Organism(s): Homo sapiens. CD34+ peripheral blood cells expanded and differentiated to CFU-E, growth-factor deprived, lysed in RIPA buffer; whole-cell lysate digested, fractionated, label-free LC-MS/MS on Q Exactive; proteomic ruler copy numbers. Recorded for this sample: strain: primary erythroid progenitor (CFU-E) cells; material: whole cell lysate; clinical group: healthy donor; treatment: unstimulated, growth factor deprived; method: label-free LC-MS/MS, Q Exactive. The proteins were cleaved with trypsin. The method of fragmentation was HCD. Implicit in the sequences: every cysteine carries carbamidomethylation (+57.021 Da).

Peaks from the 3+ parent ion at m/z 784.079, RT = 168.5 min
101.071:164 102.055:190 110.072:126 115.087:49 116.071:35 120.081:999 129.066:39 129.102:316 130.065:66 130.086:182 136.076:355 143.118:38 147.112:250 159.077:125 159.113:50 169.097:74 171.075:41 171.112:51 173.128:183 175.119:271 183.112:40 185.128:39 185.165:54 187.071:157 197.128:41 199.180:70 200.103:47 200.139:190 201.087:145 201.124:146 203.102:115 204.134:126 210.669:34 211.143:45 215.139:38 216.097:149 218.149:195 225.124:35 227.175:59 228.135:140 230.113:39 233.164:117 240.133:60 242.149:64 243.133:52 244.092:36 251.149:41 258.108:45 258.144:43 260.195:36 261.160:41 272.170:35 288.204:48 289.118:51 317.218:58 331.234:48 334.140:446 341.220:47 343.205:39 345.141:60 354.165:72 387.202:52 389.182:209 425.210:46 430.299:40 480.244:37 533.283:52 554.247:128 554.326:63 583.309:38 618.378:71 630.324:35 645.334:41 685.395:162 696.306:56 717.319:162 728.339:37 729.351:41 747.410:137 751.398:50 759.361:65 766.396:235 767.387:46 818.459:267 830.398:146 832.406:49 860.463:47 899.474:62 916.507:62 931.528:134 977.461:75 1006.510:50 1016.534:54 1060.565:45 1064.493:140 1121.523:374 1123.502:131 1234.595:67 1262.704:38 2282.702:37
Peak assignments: y1 +K (147.112) | y2 +A (218.149) | y3 +I (331.234) | y4 +V (430.299) | y6 +ST (618.378) | y7 +E (747.410) | y8 +A (818.459) | y9 +L (931.528) | b2 +TT (203.102) | b8 (832.406) | y1-H2O (129.102) | y1-NH3 (130.086) | y2-H2O (200.139) | y2-NH3 (201.124) | y19-H2O²⁺ (1016.534) | Imm-Q (101.071) | Imm-E (102.055) | Imm-Y (136.076)
Likeliest peptide: TTPYQVAAEISQELAESTVIAK selected as M+1 - strong, 90%
PTMs: none
Elemental formula: C103H169N25O37
Calculated mass: 2348.2111 Da
Matched intensity: 28%
Protein match: Threonine--tRNA ligase 2, cytoplasmic (TARS3, A2RTX5)
Residues: 179-200
Species: Homo sapiens
Precursor neutral mass: 2349.215 Da (M+1 peak)